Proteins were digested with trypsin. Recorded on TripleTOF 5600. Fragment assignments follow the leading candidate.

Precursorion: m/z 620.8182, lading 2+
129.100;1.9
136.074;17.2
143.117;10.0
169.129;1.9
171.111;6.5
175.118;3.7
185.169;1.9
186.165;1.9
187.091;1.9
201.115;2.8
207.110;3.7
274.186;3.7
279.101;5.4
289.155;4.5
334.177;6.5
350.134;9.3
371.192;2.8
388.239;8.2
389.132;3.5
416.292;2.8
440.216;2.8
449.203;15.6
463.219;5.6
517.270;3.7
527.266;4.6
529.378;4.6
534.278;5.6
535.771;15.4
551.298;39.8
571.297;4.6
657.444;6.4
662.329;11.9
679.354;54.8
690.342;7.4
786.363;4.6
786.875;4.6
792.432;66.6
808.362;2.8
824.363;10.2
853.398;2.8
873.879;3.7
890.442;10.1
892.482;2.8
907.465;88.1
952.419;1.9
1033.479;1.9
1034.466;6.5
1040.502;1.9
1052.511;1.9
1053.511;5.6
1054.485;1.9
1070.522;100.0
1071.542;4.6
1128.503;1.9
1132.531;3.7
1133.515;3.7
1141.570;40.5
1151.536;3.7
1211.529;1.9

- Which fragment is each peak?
  175.118	y1 +R
274.186	y2 +V
551.298	y4 +YN
679.354	y5 +Q
792.432	y6 +L
907.465	y7 +D
1070.522	y8 +Y
535.771	y8++
1141.570	y9 +A
171.111	b2 +VA
334.177	b3 +Y
449.203	b4 +D
690.342	b6 +LQ
853.398	b7 +Y
662.329	y5-NH3
890.442	y7-NH3
1052.511	y8-H2O
1053.511	y8-NH3
143.117	a2
350.134	int AYD
463.219	int AYDL
136.074	imm(Y)

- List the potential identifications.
  1. VAYDLQYNVR (99%)